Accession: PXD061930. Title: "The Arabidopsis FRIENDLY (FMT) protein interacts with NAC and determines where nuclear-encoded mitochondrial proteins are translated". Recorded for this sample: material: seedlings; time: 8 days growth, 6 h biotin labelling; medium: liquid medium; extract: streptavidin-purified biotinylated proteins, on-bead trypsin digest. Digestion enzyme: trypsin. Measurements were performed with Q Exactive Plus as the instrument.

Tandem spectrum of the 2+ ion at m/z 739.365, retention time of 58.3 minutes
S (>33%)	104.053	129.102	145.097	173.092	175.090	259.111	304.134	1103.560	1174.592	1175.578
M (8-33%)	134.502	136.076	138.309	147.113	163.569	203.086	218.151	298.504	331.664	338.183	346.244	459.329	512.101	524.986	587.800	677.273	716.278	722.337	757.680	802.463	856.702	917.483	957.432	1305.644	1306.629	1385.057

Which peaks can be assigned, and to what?
Imm-M	104.053
y1-18	129.102
a2	145.097
y1	147.113
b2	173.092
internal AM-28	175.090
internal AM	203.086
y2	218.151
b3	304.134
y3	346.244
y4	459.329
y11^2	587.800
y7	802.463
y8	917.483
y10	1103.560
y11	1174.592
y12	1305.644

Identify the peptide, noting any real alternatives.
TAMAGEDVEDIKAK (prob. 99%)